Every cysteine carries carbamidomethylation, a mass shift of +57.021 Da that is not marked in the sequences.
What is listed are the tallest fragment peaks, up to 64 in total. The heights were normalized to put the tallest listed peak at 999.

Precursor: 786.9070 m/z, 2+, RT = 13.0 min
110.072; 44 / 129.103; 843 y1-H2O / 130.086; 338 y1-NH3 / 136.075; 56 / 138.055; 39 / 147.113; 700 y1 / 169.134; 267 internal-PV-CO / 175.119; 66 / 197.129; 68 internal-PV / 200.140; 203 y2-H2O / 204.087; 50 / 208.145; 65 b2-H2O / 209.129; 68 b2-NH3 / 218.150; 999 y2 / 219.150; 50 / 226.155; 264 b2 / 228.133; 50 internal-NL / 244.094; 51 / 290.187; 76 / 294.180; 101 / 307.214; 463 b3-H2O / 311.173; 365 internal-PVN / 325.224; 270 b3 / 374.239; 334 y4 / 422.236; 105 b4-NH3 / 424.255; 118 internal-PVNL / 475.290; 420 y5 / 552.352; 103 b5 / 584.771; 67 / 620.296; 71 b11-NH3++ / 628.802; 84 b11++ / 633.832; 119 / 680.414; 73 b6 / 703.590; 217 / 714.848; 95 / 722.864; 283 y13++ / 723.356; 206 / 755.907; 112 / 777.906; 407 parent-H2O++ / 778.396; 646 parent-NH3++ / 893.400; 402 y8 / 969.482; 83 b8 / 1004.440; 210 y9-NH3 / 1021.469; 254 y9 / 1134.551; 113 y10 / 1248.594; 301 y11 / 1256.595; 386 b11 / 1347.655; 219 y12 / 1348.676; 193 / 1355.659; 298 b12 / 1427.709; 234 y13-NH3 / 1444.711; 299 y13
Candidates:
1. KPVNLQCEETGVAK 0.99
Mods: only the fixed ones | Formula: C66H113N19O23S | Theoretical neutral mass: 1571.7977 Da | Matched intensity: 87% | Bonds covered: 12 of 13 | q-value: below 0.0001

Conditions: The analysed material came from Mus musculus. Sample details: strain: GAN-KP gastric cancer cells; material: extracellular vesicles from conditioned medium. Protease used: trypsin. The measurements were made on Q Exactive.